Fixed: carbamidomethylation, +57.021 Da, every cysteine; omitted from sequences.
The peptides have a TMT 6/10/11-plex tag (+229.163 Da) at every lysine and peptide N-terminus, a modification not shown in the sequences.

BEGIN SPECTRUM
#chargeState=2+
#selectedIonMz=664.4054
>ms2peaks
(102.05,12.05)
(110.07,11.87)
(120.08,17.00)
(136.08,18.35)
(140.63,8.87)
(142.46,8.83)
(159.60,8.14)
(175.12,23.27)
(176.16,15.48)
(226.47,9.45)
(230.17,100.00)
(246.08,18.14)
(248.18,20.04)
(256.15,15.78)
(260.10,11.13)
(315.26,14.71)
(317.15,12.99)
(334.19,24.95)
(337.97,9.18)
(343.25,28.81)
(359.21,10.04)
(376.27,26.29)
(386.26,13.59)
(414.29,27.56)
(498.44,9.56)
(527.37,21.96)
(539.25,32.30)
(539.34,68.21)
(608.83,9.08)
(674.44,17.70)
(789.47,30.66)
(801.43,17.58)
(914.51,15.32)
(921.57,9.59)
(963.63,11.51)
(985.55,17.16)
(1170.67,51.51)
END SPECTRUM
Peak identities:
  230.17 whole tag
  539.34 y2
  539.25 internal-LFDY
  789.47 b5
  343.25 b1
  414.29 b2
  376.27 y1
  527.37 b3
  136.08 imm(Y)
  674.44 b4
  801.43 y4
  985.55 y6
  120.08 imm(F)
  914.51 y5
  315.26 a1
Best candidate: LALFDYK
Probability: 0.98
Error: +0.7 ppm; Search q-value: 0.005; Source protein: G domain-containing protein (NEMVEDRAFT_v1g218210, A7SVQ4); Residues: 104-110; Observed mass: 1326.796 Da; Stretches of unproven order: none

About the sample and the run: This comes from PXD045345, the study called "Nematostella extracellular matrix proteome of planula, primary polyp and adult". Species sampled: Nematostella vectensis. The enzyme used for digestion was trypsin. Instrument | Q Exactive.